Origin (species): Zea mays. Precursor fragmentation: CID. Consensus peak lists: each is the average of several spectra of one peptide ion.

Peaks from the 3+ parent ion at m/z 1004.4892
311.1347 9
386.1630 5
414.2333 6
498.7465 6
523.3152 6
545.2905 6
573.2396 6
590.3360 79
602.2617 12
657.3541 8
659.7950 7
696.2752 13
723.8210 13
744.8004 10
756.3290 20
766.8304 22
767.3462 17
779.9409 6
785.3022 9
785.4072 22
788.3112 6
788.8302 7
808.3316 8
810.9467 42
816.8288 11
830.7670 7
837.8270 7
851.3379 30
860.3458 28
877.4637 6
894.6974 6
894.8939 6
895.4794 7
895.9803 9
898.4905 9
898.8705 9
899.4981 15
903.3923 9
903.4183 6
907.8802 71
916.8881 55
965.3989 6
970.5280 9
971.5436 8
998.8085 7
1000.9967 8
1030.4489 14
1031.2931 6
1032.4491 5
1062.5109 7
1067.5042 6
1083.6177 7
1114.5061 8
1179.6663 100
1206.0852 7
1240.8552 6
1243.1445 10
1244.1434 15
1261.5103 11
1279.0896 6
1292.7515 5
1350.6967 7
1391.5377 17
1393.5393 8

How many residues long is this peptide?
Peptide length = 27 residues.

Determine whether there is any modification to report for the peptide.
Yes, specifically deamidation on N10.

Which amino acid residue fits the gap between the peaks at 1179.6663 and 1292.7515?
That is a gap of 113.0852, so it matches leucine or isoleucine (L/I) (residue mass 113.0841).

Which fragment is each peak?
FY internal = 311.1347, PLALQ internal = 523.3152, b10^2 = 573.2396, y10^2 = 590.3360, b5 = 602.2617, y5 = 657.3541, b12^2 = 696.2752, b13^2 = 744.8004, y6 = 785.4072, b14^2 = 788.3112, b15-NH3^2 = 808.3316, y15^2 = 810.9467, b15^2 = 816.8288, b16-H2O^2 = 851.3379, b16^2 = 860.3458, y7 = 898.4905, b17-H2O^2 = 907.8802, b17^2 = 916.8881, b18^2 = 965.3989, precursor-NH3^3 = 998.8085, b9 = 1030.4489, y10 = 1179.6663, y11 = 1292.7515, b12 = 1391.5377

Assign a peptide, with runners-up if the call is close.
AVYHMPTTEN[+0.9840]DMPSGSIPLALQSLFYK - 99%

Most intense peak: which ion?
What appears at m/z 1179.6663 is y10, namely the last 10 residues (PLALQSLFYK), charge 1+.